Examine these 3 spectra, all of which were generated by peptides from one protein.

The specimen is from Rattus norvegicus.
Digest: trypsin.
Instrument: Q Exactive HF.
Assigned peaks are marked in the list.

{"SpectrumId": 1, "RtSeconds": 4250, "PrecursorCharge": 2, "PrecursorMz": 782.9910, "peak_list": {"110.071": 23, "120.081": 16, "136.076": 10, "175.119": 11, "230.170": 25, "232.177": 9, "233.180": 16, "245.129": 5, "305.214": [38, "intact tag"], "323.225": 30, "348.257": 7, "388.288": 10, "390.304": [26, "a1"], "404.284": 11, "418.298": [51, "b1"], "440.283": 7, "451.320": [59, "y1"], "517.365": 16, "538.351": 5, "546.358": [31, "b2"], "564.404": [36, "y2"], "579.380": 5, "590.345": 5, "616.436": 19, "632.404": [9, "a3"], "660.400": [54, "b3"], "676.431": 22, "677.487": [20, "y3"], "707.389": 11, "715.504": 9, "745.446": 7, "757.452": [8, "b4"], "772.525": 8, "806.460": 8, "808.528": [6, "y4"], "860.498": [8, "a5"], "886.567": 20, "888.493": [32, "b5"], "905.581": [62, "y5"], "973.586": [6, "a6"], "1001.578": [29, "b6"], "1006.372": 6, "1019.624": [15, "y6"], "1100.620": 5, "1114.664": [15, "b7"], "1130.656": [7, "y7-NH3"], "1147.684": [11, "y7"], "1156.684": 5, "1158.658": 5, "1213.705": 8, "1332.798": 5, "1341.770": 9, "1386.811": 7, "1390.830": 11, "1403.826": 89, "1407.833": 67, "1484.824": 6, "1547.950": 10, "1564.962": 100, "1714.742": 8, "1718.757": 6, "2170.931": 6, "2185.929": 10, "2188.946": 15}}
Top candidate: (+304.21)-IQNPMILK(+304.21) - confident, 99%

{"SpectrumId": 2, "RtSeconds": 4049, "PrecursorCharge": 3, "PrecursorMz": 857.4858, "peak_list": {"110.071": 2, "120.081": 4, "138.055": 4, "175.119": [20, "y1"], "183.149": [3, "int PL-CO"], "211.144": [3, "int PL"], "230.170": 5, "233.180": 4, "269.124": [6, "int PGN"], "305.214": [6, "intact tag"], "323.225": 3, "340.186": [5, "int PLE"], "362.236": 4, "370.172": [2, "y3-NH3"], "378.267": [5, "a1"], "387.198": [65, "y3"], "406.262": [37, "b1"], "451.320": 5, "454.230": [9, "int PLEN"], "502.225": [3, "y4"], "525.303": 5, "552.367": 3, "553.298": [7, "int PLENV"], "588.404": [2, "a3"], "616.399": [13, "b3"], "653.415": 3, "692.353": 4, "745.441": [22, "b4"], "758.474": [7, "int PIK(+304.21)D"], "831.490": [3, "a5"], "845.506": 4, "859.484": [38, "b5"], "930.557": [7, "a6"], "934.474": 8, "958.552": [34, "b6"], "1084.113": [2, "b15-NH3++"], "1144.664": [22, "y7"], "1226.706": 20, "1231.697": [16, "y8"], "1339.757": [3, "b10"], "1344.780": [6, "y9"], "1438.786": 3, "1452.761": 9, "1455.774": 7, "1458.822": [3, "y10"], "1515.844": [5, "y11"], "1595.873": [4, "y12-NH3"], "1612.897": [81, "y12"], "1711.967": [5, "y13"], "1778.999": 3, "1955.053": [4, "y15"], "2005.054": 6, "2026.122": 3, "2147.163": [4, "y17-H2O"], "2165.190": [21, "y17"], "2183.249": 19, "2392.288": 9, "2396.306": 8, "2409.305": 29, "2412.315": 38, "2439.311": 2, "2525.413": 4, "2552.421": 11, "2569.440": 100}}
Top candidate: (+304.21)-TPLENVPGNLSPIK(+304.21)DPDR - confident, 99%

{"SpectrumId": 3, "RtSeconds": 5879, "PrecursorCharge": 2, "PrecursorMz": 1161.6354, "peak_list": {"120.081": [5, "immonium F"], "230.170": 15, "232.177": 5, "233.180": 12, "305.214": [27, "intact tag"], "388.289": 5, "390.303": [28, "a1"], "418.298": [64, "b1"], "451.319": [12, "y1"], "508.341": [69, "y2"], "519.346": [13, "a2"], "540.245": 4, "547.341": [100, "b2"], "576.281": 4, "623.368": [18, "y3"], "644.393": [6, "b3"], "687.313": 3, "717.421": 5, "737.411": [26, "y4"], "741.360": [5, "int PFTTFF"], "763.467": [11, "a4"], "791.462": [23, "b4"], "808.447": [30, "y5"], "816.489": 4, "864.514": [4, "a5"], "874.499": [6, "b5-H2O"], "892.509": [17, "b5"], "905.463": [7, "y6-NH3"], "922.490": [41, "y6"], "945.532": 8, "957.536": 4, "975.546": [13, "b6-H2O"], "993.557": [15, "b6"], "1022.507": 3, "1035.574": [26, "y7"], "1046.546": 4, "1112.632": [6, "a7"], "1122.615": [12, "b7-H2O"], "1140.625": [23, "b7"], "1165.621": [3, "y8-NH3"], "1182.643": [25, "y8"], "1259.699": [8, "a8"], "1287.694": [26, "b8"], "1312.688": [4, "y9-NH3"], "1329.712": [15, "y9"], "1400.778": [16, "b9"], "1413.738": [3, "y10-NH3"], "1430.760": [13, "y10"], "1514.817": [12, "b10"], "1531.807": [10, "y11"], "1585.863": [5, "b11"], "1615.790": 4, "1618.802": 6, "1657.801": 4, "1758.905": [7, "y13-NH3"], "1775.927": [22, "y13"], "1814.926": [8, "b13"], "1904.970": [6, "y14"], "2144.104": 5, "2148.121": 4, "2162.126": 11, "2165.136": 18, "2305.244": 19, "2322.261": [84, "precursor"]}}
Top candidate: (+304.21)-IEPFTTFFLNANDGK(+304.21) - confident, 99%

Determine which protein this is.
Neurobeachin (Nbea, A0A8I6AP41).